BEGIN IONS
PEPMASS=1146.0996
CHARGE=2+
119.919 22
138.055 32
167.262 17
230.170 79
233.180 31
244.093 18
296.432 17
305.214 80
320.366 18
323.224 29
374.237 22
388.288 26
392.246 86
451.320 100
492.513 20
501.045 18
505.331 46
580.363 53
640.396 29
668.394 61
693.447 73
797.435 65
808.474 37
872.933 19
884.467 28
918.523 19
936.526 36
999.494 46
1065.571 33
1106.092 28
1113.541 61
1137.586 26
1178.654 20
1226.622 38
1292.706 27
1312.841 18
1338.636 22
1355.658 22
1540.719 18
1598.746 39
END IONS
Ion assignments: y1 +K(tmtpro) at 451.320, y2 +E at 580.363, y3 +L at 693.447, y4 +D at 808.474, y5 +Q at 936.526, y6 +E at 1065.571, y7 +L at 1178.654, y8 +N at 1292.706, b1 +(tmtpro)-S at 392.246, b2 +L at 505.331, b3 +Y at 668.394, b4 +E at 797.435, b5 +S at 884.467, b6 +D at 999.494, b7 +N at 1113.541, b8 +L at 1226.622, b9 +E at 1355.658, b11 +QD at 1598.746, y5-18 at 918.523, b9-17 at 1338.636, a3 at 640.396, parent-17(2+) at 1137.586, int. QD at 244.093, cleaved tag at 305.214
First choice: (tmtpro)-SLYESDNLEQDLEK(tmtpro)
ID confidence: 99%
Lower-ranked matches: none close
PTMs: a TMTpro tag on the N-terminus and a TMTpro tag on K14 | Molecular formula: C87[13C]14H161N19[15N]4O36 | Monoisotopic mass: 2290.1826 Da | Share of listed intensity explained: 72% | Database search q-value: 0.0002 | Protein match: Angiotensin-converting enzyme (Ace, P09470) | Residues: 832-845 | Measured neutral mass: 2290.185 Da | Residues the ladder does not order: none

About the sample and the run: The sample originates from Mus musculus. Experimental condition: strain: C57BL/6J; genotype: wild type; mixed in run: ages 6, 15, 24 and 30 months. Digestion protease: trypsin. These spectra were measured on Orbitrap Fusion Lumos.